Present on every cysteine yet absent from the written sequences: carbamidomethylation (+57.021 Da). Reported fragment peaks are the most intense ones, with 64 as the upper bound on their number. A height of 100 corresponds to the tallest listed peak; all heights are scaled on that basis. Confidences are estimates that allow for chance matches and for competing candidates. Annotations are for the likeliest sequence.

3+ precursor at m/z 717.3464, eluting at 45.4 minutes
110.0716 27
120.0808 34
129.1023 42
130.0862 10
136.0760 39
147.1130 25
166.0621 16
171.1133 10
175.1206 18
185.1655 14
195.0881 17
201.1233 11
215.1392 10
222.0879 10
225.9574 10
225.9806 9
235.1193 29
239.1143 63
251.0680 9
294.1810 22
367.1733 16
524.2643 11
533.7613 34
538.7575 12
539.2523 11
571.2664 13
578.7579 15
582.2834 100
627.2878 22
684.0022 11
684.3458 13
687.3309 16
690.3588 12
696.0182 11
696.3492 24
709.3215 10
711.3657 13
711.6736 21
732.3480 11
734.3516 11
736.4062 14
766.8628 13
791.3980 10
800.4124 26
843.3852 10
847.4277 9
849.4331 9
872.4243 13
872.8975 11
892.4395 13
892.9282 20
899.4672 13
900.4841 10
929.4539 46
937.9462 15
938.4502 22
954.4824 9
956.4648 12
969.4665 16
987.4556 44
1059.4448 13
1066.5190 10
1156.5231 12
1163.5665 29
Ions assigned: {"y1 +R": 175.1206, "y3 +YW": 524.2643, "y4 +Y": 687.3309, "y5 +L": 800.4124, "y6 +E": 929.4539, "y7 +H": 1066.5190, "y7 2+": 533.7613, "y8 +P": 1163.5665, "y8 2+": 582.2834, "y14 2+": 892.4395, "y15 2+ +Q": 956.4648, "b2 +TH": 239.1143, "b3 +Q": 367.1733, "b5 +GF": 571.2664, "b6 +L": 684.3458, "b8 +ST": 872.4243, "b9 +D": 987.4556, "b13 2+": 732.3480, "precursor-NH3 3+": 711.6736, "LS internal": 201.1233, "PH internal": 235.1193, "imm. H": 110.0716, "imm. F": 120.0808, "imm. Y": 136.0760}
Ranked matches: {"THQGFLSTDPHELYYWR": "fairly confident, 90%"}
Chemical formula: C100H136N26O28
Backbone bonds with an ion: 12 of 16
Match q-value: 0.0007
From protein: Bifunctional UDP-N-acetylglucosamine 2-epimerase/N-acetylmannosamine kinase (SMAX5B_007359, A0A2U9BP59)
Taxon: Scophthalmus maximus
Termini: one end was not made by the enzyme

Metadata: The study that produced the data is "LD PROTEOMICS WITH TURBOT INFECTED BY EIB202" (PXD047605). Derived from Scophthalmus maximus. Experimental condition: material: liver lipid droplets; time: 48 hours post-injection; treatment: PBS injection (control). Protein cleavage by trypsin. The measurements used Q Exactive HF as the mass spectrometer and HCD for fragmentation.